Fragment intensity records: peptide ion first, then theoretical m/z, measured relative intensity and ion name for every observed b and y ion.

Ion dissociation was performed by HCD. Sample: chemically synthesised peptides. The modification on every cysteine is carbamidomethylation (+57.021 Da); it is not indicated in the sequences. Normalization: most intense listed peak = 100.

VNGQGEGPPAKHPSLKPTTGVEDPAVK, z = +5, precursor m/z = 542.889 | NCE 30
147.113=16% <y1>
207.639=4% <y4++>
214.119=22% <b2>
246.181=8% <y2>
271.140=5% <b3>
317.218=3% <y3>
414.271=100% <y4>
456.220=4% <b5>
513.619=22% <y15+++>
557.293=11% <y11++>
559.305=5% <y16+++>
586.794=3% <b12++>
621.340=12% <y12++>
633.002=5% <b19+++>
635.320=5% <b13++>
658.034=31% <y19+++>
690.385=25% <y20+++>
709.392=36% <y21+++>
752.406=8% <y22+++>
766.389=6% <b23+++>
769.925=15% <y15++>
771.413=42% <y23+++>
814.430=14% <y8>
838.454=6% <y16++>
915.478=5% <y9>
1113.579=9% <y11>

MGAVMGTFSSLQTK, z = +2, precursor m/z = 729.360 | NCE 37
147.113=3% <y1>
189.069=50% <b2>
248.160=10% <y2>
260.106=100% <b3>
376.219=12% <y3>
489.303=10% <y4>
576.335=9% <y5>
663.367=14% <y6>
810.436=9% <y7>
911.483=6% <y8>
968.505=27% <y9>
1099.545=20% <y10>
1198.614=4% <y11>
1269.651=1% <y12>
1326.672=1% <y13>

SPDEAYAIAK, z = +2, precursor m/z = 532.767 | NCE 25
147.113=7% <y1>
185.092=19% <b2>
218.150=13% <y2>
300.119=13% <b3>
331.234=4% <y3>
402.271=6% <y4>
429.162=10% <b4>
440.724=3% <y8++>
489.251=100% <y9++>
500.199=6% <b5>
565.334=16% <y5>
636.372=26% <y6>
663.262=2% <b6>
734.299=5% <b7>
765.414=17% <y7>
847.383=4% <b8>
880.441=44% <y8>
918.420=1% <b9>
977.494=3% <y9>

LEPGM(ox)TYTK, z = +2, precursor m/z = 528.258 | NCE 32
147.113=4% <y1>
243.134=23% <b2>
248.160=3% <y2>
407.194=100% <y7++>
411.224=3% <y3>
512.271=4% <y4>
659.307=3% <y5>
716.328=16% <y6>
813.381=58% <y7>
942.424=1% <y8>

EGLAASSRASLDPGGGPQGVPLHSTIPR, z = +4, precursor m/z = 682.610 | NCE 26
175.119=2% <y1>
187.071=18% <b2>
272.172=7% <y2>
300.155=17% <b3>
355.701=6% <y6++>
371.193=5% <b4>
434.582=8% <y12+++>
442.230=5% <b5>
453.589=3% <y13+++>
460.769=17% <y8++>
472.597=2% <y14+++>
486.303=2% <y4>
510.303=2% <y9++>
523.955=100% <y16+++>
538.814=5% <y10++>
562.297=11% <y17+++>
573.336=9% <y5>
579.791=9% <b12++>
628.318=2% <b13++>
651.370=16% <y12++>
679.881=10% <y13++>
704.715=2% <y21+++>
708.391=9% <y14++>
710.394=4% <y6>
733.726=4% <y22+++>
736.902=14% <y15++>
762.737=24% <y23+++>
772.395=4% <b8>
785.428=81% <y16++>
786.416=72% <y24+++>
810.095=30% <y25+++>
842.942=9% <y17++>
843.432=11% <b9>
920.531=31% <y8>
930.464=3% <b10>
1043.548=3% <b11>
1076.621=3% <y10>
1158.575=16% <b12>

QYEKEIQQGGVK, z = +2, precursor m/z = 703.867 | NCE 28
147.113=40% <y1>
246.181=9% <y2>
292.129=34% <b2>
303.203=17% <y3>
360.224=40% <y4>
421.172=35% <b3>
488.283=34% <y5>
493.785=41% <y9++>
558.306=36% <y10++>
616.341=61% <y6>
630.815=5% <b11++>
639.838=50% <y11++>
678.309=7% <b5>
729.425=83% <y7>
791.393=16% <b6>
858.468=100% <y8>
919.452=6% <b7>
986.563=65% <y9>
1104.532=5% <b9>
1115.605=77% <y10>
1161.553=5% <b10>
1260.622=14% <b11>

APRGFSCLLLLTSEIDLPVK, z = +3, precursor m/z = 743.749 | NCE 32
147.113=28% <y1>
343.234=65% <y3>
388.679=9% <b7++>
445.221=37% <b8++>
456.318=24% <y4>
501.763=36% <b9++>
558.305=24% <b10++>
684.429=25% <y6>
776.351=31% <b7>
813.472=25% <y7>
889.435=59% <b8>
900.504=43% <y8>
1001.551=67% <y9>
1002.519=100% <b9>
1114.635=38% <y10>
1115.603=46% <b10>
1227.719=16% <y11>

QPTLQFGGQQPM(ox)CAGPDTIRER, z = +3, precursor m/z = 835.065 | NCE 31
175.119=19% <y1>
226.119=6% <b2>
337.701=38% <y5++>
440.250=14% <b4>
472.251=14% <y8++>
507.770=7% <y9++>
587.785=6% <y10++>
674.394=20% <y5>
709.829=35% <y12++>
773.859=8% <y13++>
866.399=20% <y15++>
894.909=91% <y16++>
968.444=100% <y17++>
1032.473=48% <y18++>
1089.015=10% <y19++>
1139.539=17% <y20++>

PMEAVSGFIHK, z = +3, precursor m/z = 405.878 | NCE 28
147.113=21% <y1>
229.101=18% <b2>
272.666=8% <y4++>
284.172=40% <y2>
301.176=14% <y5++>
344.692=29% <y6++>
358.143=33% <b3>
397.256=22% <y3>
429.180=100% <b4>
528.249=13% <b5>
544.324=10% <y4>
601.346=39% <y5>
672.302=7% <b7>
688.378=61% <y6>

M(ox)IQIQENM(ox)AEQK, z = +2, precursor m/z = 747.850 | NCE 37
147.113=13% <y1>
261.127=46% <b2>
275.171=23% <y2>
389.185=100% <b3>
404.214=13% <y3>
475.251=25% <y4>
497.219=1% <y8++>
502.269=6% <b4>
622.286=11% <y5>
630.328=1% <b5>
736.329=14% <y6>
759.371=1% <b6>
865.372=12% <y7>
993.431=10% <y8>
1020.449=1% <b8>
1091.486=1% <b9>
1106.515=9% <y9>
1234.573=3% <y10>

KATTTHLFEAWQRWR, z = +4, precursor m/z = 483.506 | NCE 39
173.105=2% <y3+++>
175.119=51% <y1>
200.139=3% <b2>
214.119=2% <b6+++>
320.674=7% <b6++>
323.183=2% <y4++>
361.198=15% <y2>
416.222=5% <y5++>
451.741=34% <y6++>
476.914=23% <y10+++>
503.282=5% <b5>
510.597=7% <y11+++>
516.262=19% <y7++>
544.279=7% <y12+++>
577.962=4% <y13+++>
589.796=96% <y8++>
601.641=2% <y14+++>
640.341=11% <b6>
645.358=3% <y4>
646.338=100% <y9++>
714.868=40% <y10++>
765.392=21% <y11++>
815.916=15% <y12++>
866.439=3% <y13++>
902.474=4% <y6>
1031.517=2% <y7>
1178.585=2% <y8>